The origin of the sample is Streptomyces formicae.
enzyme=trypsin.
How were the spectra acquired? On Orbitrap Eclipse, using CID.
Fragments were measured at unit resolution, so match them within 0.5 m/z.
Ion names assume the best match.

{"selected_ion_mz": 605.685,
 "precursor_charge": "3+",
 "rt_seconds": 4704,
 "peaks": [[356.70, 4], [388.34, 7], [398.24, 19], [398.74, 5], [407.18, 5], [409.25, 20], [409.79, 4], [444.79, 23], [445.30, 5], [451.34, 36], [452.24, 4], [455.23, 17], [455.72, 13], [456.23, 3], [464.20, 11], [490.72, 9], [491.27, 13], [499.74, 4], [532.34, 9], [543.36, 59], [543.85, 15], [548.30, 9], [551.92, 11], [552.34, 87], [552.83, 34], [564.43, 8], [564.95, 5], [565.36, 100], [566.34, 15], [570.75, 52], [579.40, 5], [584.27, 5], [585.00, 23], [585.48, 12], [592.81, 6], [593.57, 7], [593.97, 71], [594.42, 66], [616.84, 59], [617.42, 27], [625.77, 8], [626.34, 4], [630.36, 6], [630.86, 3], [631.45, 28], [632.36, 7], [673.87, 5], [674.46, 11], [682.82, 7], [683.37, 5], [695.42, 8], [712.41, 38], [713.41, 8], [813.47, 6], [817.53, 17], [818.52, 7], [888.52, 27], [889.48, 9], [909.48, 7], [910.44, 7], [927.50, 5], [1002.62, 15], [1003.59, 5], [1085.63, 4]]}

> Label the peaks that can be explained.
451.34 y1+ +K[TMTpro] | 565.36 y2+ +N | 712.41 y3+ +F | 356.70 y3++ | 813.47 y4+ +T | 927.50 y5+ +N | 464.20 y5++ | 499.74 y6++ +A | 592.81 y7++ +W | 532.34 b3+ +[TMTpro]-AGV | 631.45 b4+ +V | 817.53 b5+ +W | 409.25 b5++ | 888.52 b6+ +A | 444.79 b6++ | 1002.62 b7+ +N | 552.34 b8++ +T | 625.77 b9++ +F | 548.30 y2-NH3+ | 695.42 y3-NH3+ | 909.48 y5-H2O+ | 455.23 y5-H2O++ | 1085.63 b8-H2O+ | 543.36 b8-H2O++ | 616.84 b9-H2O++ | 673.87 b10-H2O++ | 491.27 y6-NH3++ or y6-H2O++ | 452.24 y1+ iso1 | 566.34 y2+ iso1 | 632.36 b4+ iso1 | 713.41 y3+ iso1 | 818.52 b5+ iso1 | 889.48 b6+ iso1 | 1003.59 b7+ iso1

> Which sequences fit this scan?
[TMTpro]-AGVVWANTFNK[TMTpro]
How sure: 0.99